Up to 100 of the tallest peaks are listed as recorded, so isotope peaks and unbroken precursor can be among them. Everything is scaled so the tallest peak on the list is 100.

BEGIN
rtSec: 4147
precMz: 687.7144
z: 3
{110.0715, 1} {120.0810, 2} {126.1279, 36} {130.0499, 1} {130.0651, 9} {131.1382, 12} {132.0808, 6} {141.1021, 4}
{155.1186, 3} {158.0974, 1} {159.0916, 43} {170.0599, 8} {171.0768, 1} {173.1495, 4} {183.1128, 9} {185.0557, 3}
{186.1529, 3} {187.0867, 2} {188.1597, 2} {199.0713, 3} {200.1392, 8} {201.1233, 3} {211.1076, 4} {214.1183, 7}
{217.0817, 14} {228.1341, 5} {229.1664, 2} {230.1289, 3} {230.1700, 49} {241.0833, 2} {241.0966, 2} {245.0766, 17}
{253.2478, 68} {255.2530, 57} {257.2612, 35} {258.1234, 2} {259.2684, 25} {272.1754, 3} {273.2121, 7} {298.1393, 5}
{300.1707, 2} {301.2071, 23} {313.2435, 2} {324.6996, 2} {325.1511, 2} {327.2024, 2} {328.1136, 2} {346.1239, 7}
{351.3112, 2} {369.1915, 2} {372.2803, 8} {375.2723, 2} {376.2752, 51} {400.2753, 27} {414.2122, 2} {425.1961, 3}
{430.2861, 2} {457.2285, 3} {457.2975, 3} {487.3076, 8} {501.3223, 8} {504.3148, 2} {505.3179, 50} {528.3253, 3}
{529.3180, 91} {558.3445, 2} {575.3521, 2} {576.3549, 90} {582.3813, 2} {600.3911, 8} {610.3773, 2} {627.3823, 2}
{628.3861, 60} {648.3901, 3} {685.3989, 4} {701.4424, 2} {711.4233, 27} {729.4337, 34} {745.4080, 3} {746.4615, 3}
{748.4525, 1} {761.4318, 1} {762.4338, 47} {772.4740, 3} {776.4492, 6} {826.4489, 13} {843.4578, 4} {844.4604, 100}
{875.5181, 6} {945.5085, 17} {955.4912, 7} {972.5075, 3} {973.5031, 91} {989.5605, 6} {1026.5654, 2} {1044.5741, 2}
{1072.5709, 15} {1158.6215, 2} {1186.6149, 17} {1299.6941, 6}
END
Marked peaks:
844.4604  b(6)
529.3180  b(3)
973.5031  b(7)
576.3549  y(3)
628.3861  b(4)
376.2752  y(1)
505.3179  y(2)
230.1700  cleaved tag
762.4338  y(4)
159.0916  immonium W
126.1279  reporter ion
729.4337  b(5)
711.4233  b(5)-H2O
400.2753  b(2)
301.2071  b(1)
945.5085  a(7)
1186.6149  b(9)
245.0766  int DE
1072.5709  b(8)
217.0817  int TD
826.4489  b(6)-H2O
131.1382  reporter ion
183.1128  int VT-H2O
501.3223  a(3)
487.3076  y(2)-H2O
200.1392  int NL-CO
372.2803  a(2)
600.3911  a(4)
273.2121  a(1)
214.1183  int VN
346.1239  int TDE
955.4912  b(7)-H2O
875.5181  y(5)
989.5605  y(6)
1299.6941  b(10)
228.1341  int NL
199.0713  int TD-H2O
201.1233  int VT
230.1289  int WA-CO
272.1754  int LW-CO
745.4080  y(4)-NH3
558.3445  y(3)-H2O
701.4424  a(5)
1158.6215  a(9)
328.1136  int TDE-H2O
610.3773  b(4)-H2O
258.1234  int WA
1044.5741  a(8)
300.1707  int LW
327.2024  int VNL
414.2122  int NLW
Proposed peptides: {"(+229.16)-AVEVTDEVNLWAEK(+229.16)": "99%"}
Mods: a TMT 6/10/11-plex tag on the N-terminus and a TMT 6/10/11-plex tag on K14; Calculated monoisotopic mass: 2060.1196 Da; Intensity explained: 77%; Bonds covered: 13 of 13; Measured neutral mass: 2060.121 Da

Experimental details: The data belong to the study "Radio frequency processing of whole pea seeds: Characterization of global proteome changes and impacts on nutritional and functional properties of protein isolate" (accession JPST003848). The specimen is from Lathyrus oleraceus subsp. oleraceus. Sample conditions: material: seed protein isolate. Digestion of the proteins employed trypsin. What were the spectra measured on? Q Exactive.